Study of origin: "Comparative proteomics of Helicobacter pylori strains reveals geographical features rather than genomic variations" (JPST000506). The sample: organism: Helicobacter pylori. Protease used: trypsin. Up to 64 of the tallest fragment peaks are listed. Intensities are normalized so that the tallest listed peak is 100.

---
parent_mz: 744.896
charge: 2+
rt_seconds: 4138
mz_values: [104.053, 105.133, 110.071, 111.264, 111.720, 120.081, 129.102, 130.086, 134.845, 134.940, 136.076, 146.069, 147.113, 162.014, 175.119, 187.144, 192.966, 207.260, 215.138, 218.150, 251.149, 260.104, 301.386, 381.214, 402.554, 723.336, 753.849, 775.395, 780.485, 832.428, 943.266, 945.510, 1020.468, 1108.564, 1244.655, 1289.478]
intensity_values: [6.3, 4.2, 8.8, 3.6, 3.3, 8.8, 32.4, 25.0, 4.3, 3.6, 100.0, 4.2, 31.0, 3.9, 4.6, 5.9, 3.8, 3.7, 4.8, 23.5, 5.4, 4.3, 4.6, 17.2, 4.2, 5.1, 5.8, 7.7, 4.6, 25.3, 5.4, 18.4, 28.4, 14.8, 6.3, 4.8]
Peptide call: [Carbamidomethyl]-RLEFTQLYYAK - tentative, 55%; RLE[Carbamidomethyl]FTQLYYAK - speculative, 10%
The peaks do not settle the modification site.
Observed mass: 1487.777 Da
Labelled peaks for the leading candidate:
immonium F: 120.08
y(1)-H2O: 129.10
y(1)-NH3: 130.09
immonium Y: 136.08
y(1): 147.11
y(2): 218.15
y(3): 381.21
b(6): 832.43
b(7): 945.51
b(8): 1108.56